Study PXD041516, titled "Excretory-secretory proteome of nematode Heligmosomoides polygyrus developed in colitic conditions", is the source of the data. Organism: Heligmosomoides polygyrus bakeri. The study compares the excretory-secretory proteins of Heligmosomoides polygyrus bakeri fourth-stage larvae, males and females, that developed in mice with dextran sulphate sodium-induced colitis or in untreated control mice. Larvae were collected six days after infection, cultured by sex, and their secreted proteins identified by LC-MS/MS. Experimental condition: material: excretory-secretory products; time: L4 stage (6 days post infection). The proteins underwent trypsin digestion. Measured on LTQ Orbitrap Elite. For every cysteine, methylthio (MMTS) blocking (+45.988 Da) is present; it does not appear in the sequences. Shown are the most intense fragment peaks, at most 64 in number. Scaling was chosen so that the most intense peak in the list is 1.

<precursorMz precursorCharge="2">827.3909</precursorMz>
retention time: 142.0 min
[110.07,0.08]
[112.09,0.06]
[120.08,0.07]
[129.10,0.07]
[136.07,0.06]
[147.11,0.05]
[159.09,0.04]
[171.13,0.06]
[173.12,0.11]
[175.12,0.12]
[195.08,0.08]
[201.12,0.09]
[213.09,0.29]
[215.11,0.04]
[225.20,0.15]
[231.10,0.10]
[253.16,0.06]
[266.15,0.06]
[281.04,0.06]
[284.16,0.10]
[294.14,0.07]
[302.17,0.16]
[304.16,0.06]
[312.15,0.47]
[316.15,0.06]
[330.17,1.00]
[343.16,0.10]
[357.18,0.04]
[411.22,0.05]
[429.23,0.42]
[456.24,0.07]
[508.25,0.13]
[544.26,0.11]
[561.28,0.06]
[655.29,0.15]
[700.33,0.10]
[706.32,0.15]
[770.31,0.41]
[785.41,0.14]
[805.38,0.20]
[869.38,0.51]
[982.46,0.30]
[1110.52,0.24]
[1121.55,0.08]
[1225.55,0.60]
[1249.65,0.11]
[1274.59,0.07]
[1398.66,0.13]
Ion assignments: 175.12 -> y1, 304.16 -> y2, 508.25 -> y4, 655.29 -> y5, 770.31 -> y6, 869.38 -> y7, 982.46 -> y8, 1110.52 -> y9, 1225.55 -> y10, 231.10 -> b2, 330.17 -> b3, 429.23 -> b4, 544.26 -> b5, 785.41 -> b7, 706.32 -> y6-CH4SO, 805.38 -> y7-CH4SO, 213.09 -> b2-H2O, 312.15 -> b3-H2O, 411.22 -> b4-H2O, 302.17 -> a3, 201.12 -> internal TV, 343.16 -> internal VDQ, 357.18 -> internal DQL, 456.24 -> internal VDQL, 120.08 -> immonium F
Ranking:
* (ac)-STVVDQLVDM(ox)GFER [near certain]
Mods: acetylation on the N-terminus and oxidation on M10
Theoretical neutral mass: 1652.7716 Da
Precursor mass error: -2.6 ppm
Intensity explained: 77%
Cleavages seen: 11 of 13
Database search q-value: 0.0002
Protein match: UBX domain-containing protein (HPBE_LOCUS5587, A0A183FG48)
Location: 2-15